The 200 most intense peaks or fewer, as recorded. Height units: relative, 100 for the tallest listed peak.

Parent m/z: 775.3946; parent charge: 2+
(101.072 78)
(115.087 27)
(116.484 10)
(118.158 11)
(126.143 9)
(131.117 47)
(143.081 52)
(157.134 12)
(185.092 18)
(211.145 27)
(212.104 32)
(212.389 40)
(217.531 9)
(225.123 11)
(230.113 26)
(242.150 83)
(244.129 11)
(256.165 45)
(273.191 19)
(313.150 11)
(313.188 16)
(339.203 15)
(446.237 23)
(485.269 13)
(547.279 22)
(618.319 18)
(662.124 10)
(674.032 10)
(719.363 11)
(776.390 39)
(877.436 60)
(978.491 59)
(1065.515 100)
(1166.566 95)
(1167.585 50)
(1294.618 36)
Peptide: AALQTSTTGTATSSRP
Confidence: 99%
Mods: none
Molecular formula: C62H108N20O26
Mass error: +0.2 ppm
Share of listed intensity explained: 69%
Order not fixed by the main ion series: T8-G9, S13-P16
Labelled peaks: 1065.515 y11, 1166.566 y12, 242.150 int. LQ, 101.072 Q immonium, 877.436 y9, 978.491 y10, 143.081 b2, 256.165 b3, 1294.618 y13, 212.104 int. QT-H2O, 115.087 a2, 230.113 int. QT, 446.237 y4, 547.279 y5, 618.319 y6, 313.188 int. ALQ, 485.269 b5, 719.363 y7

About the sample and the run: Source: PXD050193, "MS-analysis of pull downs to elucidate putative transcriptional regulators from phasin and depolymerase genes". The material is from Cupriavidus necator H16. Sample details: strain: Re2058/pCB113 (derived from H16); material: promoter pull-down eluate from crude protein extract; medium: mineral salts medium with canola oil and urea; treatment: promoter DNA pull-down. Proteolytic enzyme: trypsin. Acquisition was done on Q Exactive HF. The software merged each recognised isotope cluster into one peak at charge 1.